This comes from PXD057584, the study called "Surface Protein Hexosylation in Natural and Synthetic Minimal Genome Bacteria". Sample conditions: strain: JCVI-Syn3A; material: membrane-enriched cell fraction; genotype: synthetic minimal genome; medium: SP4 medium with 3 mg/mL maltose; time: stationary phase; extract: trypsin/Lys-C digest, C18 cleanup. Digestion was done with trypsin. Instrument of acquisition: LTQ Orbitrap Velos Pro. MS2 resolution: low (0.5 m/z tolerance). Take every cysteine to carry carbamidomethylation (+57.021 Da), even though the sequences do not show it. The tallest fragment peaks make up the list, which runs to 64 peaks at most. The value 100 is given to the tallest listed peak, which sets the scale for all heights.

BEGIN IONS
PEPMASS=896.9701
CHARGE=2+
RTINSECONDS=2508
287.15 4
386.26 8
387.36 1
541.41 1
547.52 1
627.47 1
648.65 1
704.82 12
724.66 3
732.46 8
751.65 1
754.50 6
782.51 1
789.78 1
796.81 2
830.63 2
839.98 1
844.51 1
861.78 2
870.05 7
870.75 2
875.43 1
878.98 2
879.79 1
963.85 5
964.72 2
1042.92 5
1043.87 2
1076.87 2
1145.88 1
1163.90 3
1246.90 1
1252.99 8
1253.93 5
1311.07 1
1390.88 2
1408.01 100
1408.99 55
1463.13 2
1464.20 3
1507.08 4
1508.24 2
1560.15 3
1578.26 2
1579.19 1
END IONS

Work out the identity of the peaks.
287.15 b3; 386.26 b4; 387.36 b4 13C; 704.82 y13²⁺; 963.85 y9; 964.72 y9 13C; 1163.90 y11; 1408.01 y13; 1408.99 y13 13C; 1507.08 y14; 1508.24 y14 13C

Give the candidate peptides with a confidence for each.
NTAVPFSIDEATSLISK - 99%